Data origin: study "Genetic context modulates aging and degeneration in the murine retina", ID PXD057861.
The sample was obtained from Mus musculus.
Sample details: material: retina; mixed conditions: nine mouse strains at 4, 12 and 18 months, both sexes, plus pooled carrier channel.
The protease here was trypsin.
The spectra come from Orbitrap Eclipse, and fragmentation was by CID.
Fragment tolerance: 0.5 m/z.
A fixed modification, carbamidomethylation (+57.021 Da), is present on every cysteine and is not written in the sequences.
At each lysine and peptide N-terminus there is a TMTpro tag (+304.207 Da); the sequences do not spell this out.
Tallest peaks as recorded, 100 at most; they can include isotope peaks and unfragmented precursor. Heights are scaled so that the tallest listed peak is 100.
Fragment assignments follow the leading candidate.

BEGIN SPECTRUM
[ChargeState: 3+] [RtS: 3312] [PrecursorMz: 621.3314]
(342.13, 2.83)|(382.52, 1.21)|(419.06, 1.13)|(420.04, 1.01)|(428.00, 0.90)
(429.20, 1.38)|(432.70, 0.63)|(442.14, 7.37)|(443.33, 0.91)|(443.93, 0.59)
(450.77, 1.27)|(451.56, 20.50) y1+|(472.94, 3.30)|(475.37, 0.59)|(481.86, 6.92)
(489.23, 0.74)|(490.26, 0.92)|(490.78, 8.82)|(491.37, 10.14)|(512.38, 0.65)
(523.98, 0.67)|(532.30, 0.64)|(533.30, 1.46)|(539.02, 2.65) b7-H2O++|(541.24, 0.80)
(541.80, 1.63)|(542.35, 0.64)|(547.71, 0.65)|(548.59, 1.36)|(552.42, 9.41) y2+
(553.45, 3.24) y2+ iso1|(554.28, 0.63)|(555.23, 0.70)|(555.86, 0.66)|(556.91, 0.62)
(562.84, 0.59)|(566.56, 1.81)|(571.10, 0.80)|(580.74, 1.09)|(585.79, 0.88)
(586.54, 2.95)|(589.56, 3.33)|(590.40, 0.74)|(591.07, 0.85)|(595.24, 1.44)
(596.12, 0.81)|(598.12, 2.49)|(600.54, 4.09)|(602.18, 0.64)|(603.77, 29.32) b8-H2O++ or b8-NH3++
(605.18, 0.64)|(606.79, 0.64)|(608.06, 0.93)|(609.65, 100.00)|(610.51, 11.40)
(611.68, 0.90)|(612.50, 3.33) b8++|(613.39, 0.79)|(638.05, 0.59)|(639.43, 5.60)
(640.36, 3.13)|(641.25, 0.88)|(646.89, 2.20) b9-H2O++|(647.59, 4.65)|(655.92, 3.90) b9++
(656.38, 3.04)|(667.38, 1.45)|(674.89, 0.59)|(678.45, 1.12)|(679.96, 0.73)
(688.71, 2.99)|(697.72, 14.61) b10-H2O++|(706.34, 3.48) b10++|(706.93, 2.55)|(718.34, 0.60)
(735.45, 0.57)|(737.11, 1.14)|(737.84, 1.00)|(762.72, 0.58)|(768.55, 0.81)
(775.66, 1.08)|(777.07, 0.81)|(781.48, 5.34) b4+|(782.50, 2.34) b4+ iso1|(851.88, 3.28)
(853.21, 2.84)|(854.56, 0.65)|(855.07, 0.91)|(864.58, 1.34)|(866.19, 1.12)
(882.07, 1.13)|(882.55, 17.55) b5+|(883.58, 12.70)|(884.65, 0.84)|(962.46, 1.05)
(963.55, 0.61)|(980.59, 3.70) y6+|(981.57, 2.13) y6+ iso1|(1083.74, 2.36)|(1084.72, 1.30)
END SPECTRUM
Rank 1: NFTNTPDESTK - 0.99
Mods: only the fixed ones
Chemical formula: C68[13C]14H130N16[15N]4O28
Precursor error: +0.5 ppm
Bond coverage: 5 of 10
Order not fixed by the main ion series: N1-N4, P6-E8